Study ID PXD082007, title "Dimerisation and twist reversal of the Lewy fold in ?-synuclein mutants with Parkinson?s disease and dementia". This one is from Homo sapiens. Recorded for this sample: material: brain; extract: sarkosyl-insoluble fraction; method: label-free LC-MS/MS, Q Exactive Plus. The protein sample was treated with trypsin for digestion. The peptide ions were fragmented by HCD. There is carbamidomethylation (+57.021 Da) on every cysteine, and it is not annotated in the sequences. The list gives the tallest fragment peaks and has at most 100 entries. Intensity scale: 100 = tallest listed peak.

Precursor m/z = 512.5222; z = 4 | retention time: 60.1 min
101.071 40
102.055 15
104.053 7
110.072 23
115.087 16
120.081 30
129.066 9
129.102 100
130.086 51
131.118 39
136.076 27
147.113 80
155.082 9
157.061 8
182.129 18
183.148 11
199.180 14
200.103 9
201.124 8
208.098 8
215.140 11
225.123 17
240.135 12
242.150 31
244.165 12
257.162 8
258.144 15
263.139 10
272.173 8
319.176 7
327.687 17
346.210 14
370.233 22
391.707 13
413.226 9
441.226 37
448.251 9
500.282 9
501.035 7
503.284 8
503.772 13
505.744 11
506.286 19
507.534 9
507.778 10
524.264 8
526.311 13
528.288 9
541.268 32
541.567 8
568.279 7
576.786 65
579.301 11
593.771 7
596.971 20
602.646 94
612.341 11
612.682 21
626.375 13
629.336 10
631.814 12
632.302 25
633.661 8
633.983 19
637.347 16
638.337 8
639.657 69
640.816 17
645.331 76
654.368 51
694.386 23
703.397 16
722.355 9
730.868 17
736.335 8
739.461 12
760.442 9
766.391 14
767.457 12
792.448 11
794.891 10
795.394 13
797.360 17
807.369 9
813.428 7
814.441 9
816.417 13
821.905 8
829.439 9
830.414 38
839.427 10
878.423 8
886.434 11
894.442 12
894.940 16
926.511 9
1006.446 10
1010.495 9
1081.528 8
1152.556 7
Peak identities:
* 147.113 = y(1)
* 346.210 = y(3)
* 441.226 = y(7)++
* 1010.495 = y(8)
* 505.744 = y(8)++
* 1081.528 = y(9)
* 541.268 = y(9)++
* 1152.556 = y(10)
* 576.786 = y(10)++
* 640.816 = y(11)++
* 602.646 = y(16)+++
* 645.331 = y(17)+++
* 242.150 = b(2)
* 526.311 = b(5)
* 654.368 = b(6)
* 327.687 = b(6)++
* 767.457 = b(7)
* 129.102 = y(1)-H2O
* 130.086 = y(1)-NH3
* 257.162 = y(2)-H2O
* 258.144 = y(2)-NH3
* 568.279 = y(10)-NH3++
* 631.814 = y(11)-H2O++
* 632.302 = y(11)-NH3++
* 225.123 = b(2)-NH3
* 637.347 = b(6)-NH3
* 319.176 = b(6)-NH3++
* 626.375 = a(6)
* 739.461 = a(7)
* 200.103 = internal QA
* 413.226 = internal QARG
* 101.071 = Q immonium
* 102.055 = E immonium
* 136.076 = Y immonium
Candidates, best first:
- LQARGQLQAAESRYEAQK, confident
Modifications: none
Chemical formula: C86H143N29O29
Calculated mass: 2046.0606 Da
Intensity explained: 52%
Bonds covered: 11 of 17
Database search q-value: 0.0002
Taxon: Homo sapiens